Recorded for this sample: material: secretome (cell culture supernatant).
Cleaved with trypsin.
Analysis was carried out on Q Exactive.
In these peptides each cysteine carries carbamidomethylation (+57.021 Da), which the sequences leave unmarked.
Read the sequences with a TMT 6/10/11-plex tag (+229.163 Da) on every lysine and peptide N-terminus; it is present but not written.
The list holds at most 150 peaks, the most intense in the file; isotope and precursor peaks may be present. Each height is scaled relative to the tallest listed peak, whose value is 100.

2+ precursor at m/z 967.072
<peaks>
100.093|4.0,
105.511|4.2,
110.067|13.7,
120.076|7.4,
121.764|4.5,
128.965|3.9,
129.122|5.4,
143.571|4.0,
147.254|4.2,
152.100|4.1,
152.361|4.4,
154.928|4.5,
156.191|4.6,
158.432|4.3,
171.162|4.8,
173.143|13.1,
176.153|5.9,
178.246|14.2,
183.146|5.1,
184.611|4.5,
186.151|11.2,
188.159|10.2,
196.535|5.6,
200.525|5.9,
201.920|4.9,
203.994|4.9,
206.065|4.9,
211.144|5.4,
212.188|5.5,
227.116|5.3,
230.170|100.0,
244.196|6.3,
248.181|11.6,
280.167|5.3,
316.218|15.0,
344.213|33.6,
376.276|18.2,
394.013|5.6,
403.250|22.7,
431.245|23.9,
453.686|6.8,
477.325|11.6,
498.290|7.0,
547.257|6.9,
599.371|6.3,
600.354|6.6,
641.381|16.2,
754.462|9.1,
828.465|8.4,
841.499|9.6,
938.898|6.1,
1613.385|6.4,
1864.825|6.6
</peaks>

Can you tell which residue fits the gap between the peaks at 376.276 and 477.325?
The gap comes to 101.049. The residue that fits is threonine (T), residue mass 101.048.

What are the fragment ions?
230.170 is tag ion, 316.218 is a1, 344.213 is b1, 376.276 is y1, 403.250 is a2, 431.245 is b2, 477.325 is y2, 641.381 is b4, 754.462 is b5, 841.499 is b6

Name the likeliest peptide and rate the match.
NSPLLSVSSQTITK (99%)

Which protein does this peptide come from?
RING finger protein 214 (RNF214, Q8ND24), residues 46 to 59.

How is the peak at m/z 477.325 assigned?
The ion y2 gives the peak at m/z 477.325; it corresponds to the last 2 residues (TK), charge 1+.

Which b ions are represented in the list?
b1, b2, b4, b5 and b6.